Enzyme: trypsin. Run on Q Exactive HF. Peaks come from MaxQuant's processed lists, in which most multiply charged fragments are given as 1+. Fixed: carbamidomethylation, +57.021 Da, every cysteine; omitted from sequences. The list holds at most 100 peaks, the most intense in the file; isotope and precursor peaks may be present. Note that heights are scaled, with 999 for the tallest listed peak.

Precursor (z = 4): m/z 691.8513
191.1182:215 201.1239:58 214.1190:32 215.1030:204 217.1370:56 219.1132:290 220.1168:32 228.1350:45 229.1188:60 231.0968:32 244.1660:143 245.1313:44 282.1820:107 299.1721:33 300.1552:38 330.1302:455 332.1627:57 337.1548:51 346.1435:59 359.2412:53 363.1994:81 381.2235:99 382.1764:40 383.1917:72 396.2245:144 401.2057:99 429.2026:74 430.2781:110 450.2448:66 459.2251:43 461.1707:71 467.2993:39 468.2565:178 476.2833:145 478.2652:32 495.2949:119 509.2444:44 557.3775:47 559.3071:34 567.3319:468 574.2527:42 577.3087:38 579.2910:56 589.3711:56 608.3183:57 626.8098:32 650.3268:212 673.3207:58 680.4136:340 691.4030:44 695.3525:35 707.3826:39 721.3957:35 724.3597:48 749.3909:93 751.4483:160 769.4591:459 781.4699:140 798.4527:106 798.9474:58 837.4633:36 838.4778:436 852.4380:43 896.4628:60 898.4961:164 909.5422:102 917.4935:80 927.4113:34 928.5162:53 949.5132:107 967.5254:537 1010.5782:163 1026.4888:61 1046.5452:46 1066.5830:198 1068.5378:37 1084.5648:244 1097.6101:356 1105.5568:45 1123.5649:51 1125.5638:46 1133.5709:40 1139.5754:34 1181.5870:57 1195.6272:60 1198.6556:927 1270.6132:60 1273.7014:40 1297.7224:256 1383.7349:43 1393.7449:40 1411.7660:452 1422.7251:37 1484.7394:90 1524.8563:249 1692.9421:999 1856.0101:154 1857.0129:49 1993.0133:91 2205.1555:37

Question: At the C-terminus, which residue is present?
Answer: Lysine, written K.

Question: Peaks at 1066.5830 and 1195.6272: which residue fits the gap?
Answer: Gap: 129.0442 | Match: glutamate (E) | Residue mass: 129.0426

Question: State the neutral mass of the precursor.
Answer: The m/z less the proton mass (1.00728), all multiplied by 4, is 2763.376 Da.

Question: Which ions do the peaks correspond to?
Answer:
- y9, 967.5254
- y5, 567.3319
- b3, 330.1302
- y8, 838.4778
- y6, 680.4136
- y3^2, 191.1182
- b2, 215.1030
- y10, 1066.5830
- y4, 468.2565
- y7, 751.4483
- y2, 244.1660
- y9-H2O, 949.5132
- y3, 381.2235
- a4, 401.2057
- y19, 1993.0133
- y14, 1484.7394
- b4, 429.2026
- internal-DDVM, 461.1707
- y4-H2O, 450.2448
- y11, 1195.6272
- internal-DVM, 346.1435
- b6, 673.3207
- y20^2, 1046.5452
- internal-DVML, 459.2251
- y21, 2205.1555

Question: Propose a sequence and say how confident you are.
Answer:
1. VDDVMLVSGHNISTTEVESALVSHPK [almost certain, 99%]